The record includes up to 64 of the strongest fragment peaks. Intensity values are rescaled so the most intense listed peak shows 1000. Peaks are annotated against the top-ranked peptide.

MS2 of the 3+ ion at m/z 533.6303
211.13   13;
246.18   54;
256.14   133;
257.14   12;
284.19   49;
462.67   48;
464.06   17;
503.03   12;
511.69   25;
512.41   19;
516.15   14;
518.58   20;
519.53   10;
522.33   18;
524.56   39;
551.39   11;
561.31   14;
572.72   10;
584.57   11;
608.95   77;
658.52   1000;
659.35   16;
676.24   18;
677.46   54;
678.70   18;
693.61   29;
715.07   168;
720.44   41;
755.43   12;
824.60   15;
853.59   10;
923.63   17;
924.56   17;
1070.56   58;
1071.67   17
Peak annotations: [(246.18, "y2"), (608.95, "y11^2"), (658.52, "y12^2"), (715.07, "y13^2"), (284.19, "b2"), (462.67, "b8^2"), (677.46, "b12^2"), (256.14, "a2")]
Leading candidate: [+57.0215]-IIVDRLGVDEADVK
How sure: 85%
Alternative assignments: none
Molecular formula: C69H119N19O24
Precursor mass error: +1.0 ppm
Matched intensity: 76%
Backbone bonds with an ion: 5 of 13
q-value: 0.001
Source protein: Acyl carrier protein (acpA, P80643)
Precursor neutral mass: 1597.869 Da
Residues the ladder does not order: D4-V8, D9-D12, V13-K14

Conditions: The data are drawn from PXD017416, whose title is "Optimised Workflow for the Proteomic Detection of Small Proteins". The sample was taken from Bacillus subtilis subsp. subtilis str. 168. The sample was digested using trypsin. The fragments were produced by CID. Fragments were measured at unit resolution, so match them within 0.5 m/z.